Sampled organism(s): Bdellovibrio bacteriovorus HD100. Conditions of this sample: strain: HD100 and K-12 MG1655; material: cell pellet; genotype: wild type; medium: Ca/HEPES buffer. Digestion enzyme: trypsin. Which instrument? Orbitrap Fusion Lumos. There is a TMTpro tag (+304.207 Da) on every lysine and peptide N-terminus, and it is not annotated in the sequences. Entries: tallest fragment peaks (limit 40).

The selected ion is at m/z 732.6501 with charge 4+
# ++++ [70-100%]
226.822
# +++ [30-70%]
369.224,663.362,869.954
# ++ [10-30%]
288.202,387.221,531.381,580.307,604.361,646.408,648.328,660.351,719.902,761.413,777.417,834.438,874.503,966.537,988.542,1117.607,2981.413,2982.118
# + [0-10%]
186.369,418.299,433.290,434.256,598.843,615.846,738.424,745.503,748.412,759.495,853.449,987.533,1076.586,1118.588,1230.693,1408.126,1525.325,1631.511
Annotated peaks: y2 +LR 288.202 | y6 648.328 | y7 +I 761.413 | y8 +L 874.503 | y10 +TT 1076.586 | b3^2 +GKA 433.290 | b6^2 +SED 598.843 | b7^2 +E 663.362 | b8^2 +I 719.902 | b9^2 +D 777.417 | b10^2 +N 834.438 | b11^2 +A 869.954 | int. ALTT 387.221
ID: GKASEDEIDNALTTLITSGDLR [0.99]
PTMs: only the fixed ones | Elemental formula: C112[13C]14H213N29[15N]4O45 | Calculated mass: 2926.5744 Da | Mass error: -1.1 ppm | Cleavages seen: 12 of 21 | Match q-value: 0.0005 | From protein: DUF4423 domain-containing protein (Bd3700, Q6MH58) | Protein positions: 182-203 | Taxon: Bdellovibrio bacteriovorus | Stretches of unproven order: G1-A3, S4-D6, T17-D20, L21-R22
Looks chimeric with: IIDLEDNLLDQQIPPR [z=3] - y3 369.224 | b2 531.381 | b3 646.408 | y6 738.424 | b4 759.495 | y7 853.449 | y8 966.537 | b7 1117.607 | b8 1230.693